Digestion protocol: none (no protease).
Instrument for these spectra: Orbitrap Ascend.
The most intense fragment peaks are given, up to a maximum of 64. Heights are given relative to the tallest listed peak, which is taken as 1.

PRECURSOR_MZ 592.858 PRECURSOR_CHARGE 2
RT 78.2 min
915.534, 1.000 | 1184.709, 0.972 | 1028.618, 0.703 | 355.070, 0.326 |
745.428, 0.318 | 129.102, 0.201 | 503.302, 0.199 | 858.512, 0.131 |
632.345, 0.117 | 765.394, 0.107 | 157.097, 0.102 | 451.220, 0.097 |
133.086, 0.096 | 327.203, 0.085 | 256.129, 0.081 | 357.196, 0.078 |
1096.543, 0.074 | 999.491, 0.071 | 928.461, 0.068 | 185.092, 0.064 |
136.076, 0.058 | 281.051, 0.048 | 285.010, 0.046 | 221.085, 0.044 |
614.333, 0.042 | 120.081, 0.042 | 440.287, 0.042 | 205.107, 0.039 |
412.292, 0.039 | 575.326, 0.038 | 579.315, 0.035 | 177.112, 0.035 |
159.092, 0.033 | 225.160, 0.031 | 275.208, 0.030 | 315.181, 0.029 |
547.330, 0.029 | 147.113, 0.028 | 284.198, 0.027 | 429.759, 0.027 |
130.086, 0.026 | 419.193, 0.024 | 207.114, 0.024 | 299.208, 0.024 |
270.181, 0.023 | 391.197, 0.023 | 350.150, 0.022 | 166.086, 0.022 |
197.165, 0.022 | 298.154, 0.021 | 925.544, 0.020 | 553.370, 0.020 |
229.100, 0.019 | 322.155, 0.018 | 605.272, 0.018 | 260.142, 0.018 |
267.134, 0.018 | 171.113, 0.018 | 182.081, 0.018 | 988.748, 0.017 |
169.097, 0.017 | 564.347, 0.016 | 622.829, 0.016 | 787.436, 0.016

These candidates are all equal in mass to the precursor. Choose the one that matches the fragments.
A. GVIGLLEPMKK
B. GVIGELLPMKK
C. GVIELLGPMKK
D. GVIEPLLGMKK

The answer is GVIGLLEPMKK, option A.

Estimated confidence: confident, 99%
Fragment matches: {"129.102": "a2", "130.086": "y1-NH3", "147.113": "y1", "157.097": "b2", "171.113": "int. IG", "229.100": "int. PM", "260.142": "int. MK", "270.181": "b3", "275.208": "y2", "284.198": "int. IGL", "299.208": "a4", "327.203": "b4", "357.196": "int. PMK", "412.292": "a5", "429.759": "y7 2+", "440.287": "b5", "503.302": "y4", "553.370": "b6", "564.347": "y10 2+", "614.333": "y5-H2O", "632.345": "y5", "745.428": "y6", "858.512": "y7", "915.534": "y8", "1028.618": "y9", "1184.709": "p"}
Likely also present: SPAYWKPSTF, charge 2, m/z 592.29; its peaks: y1 166.086, b2 185.092, b3 256.129, y2 267.134, b4 419.193, y4 451.220, y5 579.315, b5 605.272, y6 765.394, y7 928.461, y8 999.491, y9 1096.543